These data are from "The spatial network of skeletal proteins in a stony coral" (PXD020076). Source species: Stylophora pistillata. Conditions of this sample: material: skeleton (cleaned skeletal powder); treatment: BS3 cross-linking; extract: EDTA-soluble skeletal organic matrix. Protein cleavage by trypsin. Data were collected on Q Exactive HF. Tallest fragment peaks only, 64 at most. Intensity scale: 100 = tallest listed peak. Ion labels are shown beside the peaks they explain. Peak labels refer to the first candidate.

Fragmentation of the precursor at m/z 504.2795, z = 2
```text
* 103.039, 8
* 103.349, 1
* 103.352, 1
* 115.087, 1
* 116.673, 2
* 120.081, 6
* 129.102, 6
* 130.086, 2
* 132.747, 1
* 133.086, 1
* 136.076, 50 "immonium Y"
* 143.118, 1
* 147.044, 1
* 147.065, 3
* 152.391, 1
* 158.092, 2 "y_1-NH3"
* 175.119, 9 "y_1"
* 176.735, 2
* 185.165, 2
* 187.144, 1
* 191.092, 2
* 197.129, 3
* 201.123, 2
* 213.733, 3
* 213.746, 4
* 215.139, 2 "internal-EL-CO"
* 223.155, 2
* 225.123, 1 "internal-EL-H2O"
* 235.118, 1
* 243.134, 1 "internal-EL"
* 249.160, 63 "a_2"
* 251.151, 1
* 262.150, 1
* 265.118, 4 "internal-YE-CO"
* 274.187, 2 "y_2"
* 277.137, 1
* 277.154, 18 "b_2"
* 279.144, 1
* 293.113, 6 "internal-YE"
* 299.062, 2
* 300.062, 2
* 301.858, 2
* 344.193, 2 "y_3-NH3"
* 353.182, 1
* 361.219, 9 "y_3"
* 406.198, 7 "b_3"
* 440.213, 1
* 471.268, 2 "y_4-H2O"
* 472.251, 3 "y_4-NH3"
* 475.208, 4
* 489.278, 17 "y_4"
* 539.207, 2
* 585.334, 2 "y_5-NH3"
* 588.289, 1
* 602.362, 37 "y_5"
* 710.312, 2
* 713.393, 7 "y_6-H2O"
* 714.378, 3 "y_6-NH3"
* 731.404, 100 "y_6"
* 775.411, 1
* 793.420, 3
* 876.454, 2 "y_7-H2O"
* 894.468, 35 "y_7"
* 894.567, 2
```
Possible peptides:
1) LYELQSVR (prob. 0.50)
2) IYELQSVR (prob. 0.50)
The sequence fits with Ile and with Leu.
Observed mass: 1006.544 Da